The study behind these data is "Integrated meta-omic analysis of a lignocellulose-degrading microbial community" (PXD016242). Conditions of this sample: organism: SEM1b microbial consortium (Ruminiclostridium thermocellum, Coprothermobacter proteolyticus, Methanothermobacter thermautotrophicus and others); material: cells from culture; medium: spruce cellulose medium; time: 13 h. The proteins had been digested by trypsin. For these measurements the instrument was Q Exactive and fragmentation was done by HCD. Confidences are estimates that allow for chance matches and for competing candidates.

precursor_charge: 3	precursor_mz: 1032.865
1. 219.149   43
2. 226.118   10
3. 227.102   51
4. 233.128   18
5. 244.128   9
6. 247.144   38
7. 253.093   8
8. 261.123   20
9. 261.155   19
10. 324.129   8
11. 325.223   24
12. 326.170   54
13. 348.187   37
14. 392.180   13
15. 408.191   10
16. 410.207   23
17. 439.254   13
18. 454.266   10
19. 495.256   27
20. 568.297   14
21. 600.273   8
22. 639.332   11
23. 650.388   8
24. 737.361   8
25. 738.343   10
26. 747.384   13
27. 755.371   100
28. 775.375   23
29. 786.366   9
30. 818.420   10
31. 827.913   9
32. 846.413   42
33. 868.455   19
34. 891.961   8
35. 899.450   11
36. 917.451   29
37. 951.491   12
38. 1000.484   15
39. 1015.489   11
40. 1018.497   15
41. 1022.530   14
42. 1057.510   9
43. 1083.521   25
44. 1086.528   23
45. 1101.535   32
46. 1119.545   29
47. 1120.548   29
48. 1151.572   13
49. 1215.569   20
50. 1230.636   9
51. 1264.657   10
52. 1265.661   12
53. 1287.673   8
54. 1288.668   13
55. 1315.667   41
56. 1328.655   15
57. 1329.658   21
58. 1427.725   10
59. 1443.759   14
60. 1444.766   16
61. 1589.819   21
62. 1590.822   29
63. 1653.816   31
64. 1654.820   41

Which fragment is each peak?
755.371: y6
326.170: internal PEV
227.102: internal PE
219.149: a2
846.413: b7
1315.667: b12
1654.820: y14 iso1
247.144: b2
348.187: y3
1101.535: b10-H2O
1653.816: y14
917.451: b8
1120.548: b10 iso1
1119.545: b10
1590.822: y14-CH4SO iso1
495.256: y4
325.223: internal PVK
775.375: b6
1086.528: y9
410.207: b3
1589.819: y14-CH4SO
1329.658: y11 iso1
261.123: internal PY
1215.569: y10
261.155: y2
868.455: y7
233.128: internal PY-CO
1444.766: b13 iso1
1328.655: y11
1000.484: b9-H2O
1018.497: b9
1443.759: b13
1022.530: y9-CH4SO
568.297: internal PEVLE
392.180: internal YLD
747.384: a6
439.254: internal PEVL
1151.572: y10-CH4SO
951.491: y8-CH4SO
1265.661: y11-CH4SO iso1
1015.489: y8
639.332: internal PEVLEA
818.420: a7
738.343: y6-NH3
1264.657: y11-CH4SO
408.191: internal PYF
1427.725: y12
454.266: internal VKPE
244.128: y2-NH3
1287.673: a12
324.129: internal DHA
650.388: internal PVKPEV
737.361: y6-H2O
253.093: internal DH

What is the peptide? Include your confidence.
FVYLDHAATTPVKPEVLEAM[Oxidation]LPYFSNK [99%]

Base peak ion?
The m/z 755.371 peak is y6, meaning the last 6 residues (PYFSNK), charge 1+.

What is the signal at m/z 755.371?
The peak at m/z 755.371 is y6: the last 6 residues (PYFSNK), charge 1+.